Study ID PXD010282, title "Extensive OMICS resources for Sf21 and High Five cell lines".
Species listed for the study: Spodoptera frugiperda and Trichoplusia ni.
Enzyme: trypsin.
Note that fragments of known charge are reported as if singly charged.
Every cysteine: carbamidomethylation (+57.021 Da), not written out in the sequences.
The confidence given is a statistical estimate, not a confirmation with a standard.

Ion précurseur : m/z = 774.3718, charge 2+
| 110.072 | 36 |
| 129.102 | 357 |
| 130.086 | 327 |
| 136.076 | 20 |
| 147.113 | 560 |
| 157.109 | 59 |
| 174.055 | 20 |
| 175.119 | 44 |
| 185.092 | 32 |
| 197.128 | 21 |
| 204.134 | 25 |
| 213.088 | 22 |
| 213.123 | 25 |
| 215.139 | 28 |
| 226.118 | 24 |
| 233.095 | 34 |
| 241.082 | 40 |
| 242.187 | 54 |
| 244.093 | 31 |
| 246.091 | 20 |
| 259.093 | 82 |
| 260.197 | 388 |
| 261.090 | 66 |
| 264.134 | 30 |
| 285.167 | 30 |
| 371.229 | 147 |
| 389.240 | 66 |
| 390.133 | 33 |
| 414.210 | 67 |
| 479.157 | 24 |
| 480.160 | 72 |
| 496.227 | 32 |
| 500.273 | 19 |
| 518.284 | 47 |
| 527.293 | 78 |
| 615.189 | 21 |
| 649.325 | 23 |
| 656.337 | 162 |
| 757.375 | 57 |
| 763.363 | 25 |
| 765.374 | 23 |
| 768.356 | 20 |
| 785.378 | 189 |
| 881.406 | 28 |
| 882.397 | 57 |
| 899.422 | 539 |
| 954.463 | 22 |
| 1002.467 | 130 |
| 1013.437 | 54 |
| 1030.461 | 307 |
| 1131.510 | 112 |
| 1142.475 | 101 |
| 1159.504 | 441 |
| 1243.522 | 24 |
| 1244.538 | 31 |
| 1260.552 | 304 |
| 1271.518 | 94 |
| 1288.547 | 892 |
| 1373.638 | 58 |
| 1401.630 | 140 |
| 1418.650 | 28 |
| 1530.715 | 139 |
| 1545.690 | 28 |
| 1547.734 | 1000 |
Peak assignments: y(1)-H2O = 129.102; y(1)-NH3 = 130.086; y(1) = 147.113; internal-ME-CO = 233.095; internal-EE-H2O = 241.082; y(2)-H2O = 242.187; internal-EN = 244.093; internal-NM = 246.091; internal-EE = 259.093; y(2) = 260.197; internal-ME = 261.090; b(2) = 285.167; y(3)-H2O = 371.229; y(3) = 389.240; internal-MEE = 390.133; b(3) = 414.210; y(4)-H2O = 500.273; y(4) = 518.284; b(4) = 527.293; y(5) = 649.325; b(5) = 656.337; y(6) = 763.363; precursor-H2O²⁺ = 765.374; b(6)-NH3 = 768.356; b(6) = 785.378; b(7)-H2O = 881.406; b(7)-NH3 = 882.397; b(7) = 899.422; a(8) = 1002.467; b(8)-NH3 = 1013.437; b(8) = 1030.461; a(9) = 1131.510; b(9)-NH3 = 1142.475; b(9) = 1159.504; a(10) = 1260.552; b(10)-NH3 = 1271.518; b(10) = 1288.547; y(11)-H2O = 1373.638; b(11) = 1401.630; precursor = 1547.734
Ranking:
1. RQELEENMEEIK, almost certain
Elemental formula: C63H106N18O25S | Theoretical neutral mass: 1546.7297 Da | Precursor mass error: -0.4 ppm | Share of listed intensity explained: 89% | Cleavages seen: 10 of 11 | Observed mass: 1546.729 Da | Order not shown by the fragments: R1-Q2